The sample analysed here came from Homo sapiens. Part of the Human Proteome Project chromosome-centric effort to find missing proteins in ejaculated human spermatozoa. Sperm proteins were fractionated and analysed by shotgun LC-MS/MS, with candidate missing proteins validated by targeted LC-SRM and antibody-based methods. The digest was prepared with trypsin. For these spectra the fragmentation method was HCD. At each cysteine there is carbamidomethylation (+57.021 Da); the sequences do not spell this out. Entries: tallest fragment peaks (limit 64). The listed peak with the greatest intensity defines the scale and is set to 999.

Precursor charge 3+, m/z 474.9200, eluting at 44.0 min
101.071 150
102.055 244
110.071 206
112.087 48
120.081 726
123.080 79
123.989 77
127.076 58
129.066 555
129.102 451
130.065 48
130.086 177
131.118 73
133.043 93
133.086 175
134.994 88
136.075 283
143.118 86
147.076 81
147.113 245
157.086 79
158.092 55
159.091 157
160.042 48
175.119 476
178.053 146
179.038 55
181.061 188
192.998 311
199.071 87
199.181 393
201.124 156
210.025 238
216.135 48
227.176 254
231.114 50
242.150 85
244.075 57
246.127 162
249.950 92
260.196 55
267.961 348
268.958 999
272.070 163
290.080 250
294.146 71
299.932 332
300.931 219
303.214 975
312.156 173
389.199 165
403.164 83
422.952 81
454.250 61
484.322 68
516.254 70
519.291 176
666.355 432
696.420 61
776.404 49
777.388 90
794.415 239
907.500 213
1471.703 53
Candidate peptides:
- (+42.01)-SCLLLQFTDKR 0.99
PTMs: acetylation on the N-terminus
Intensity explained: 38%
Cleavages seen: 8 of 10
Neutral mass: 1421.738 Da
Stretches of unproven order: S1-C2, T8-D9
Peak assignments:
101.071 150 immonium Q
102.055 244 a1
110.071 206 unassigned
112.087 48 immonium R-17
120.081 726 immonium F
123.080 79 unassigned
123.989 77 unassigned
127.076 58 unassigned
129.066 555 unassigned
129.102 451 unassigned
130.065 48 unassigned
130.086 177 unassigned
131.118 73 unassigned
133.043 93 immonium C(cam)
133.086 175 unassigned
134.994 88 unassigned
136.075 283 unassigned
143.118 86 unassigned
147.076 81 unassigned
147.113 245 unassigned
157.086 79 unassigned
158.092 55 y1-17
159.091 157 unassigned
160.042 48 unassigned
175.119 476 y1
178.053 146 unassigned
179.038 55 unassigned
181.061 188 unassigned
192.998 311 unassigned
199.071 87 unassigned
199.181 393 unassigned
201.124 156 unassigned
210.025 238 unassigned
216.135 48 unassigned
227.176 254 unassigned
231.114 50 unassigned
242.150 85 unassigned
244.075 57 unassigned
246.127 162 unassigned
249.950 92 unassigned
260.196 55 unassigned
267.961 348 unassigned
268.958 999 unassigned
272.070 163 b2-18
290.080 250 b2
294.146 71 unassigned
299.932 332 unassigned
300.931 219 unassigned
303.214 975 y2
312.156 173 unassigned
389.199 165 y6-17^2
403.164 83 b3
422.952 81 unassigned
454.250 61 y7^2
484.322 68 unassigned
516.254 70 b4
519.291 176 y4
666.355 432 y5
696.420 61 unassigned
776.404 49 y6-18
777.388 90 y6-17
794.415 239 y6
907.500 213 y7
1471.703 53 unassigned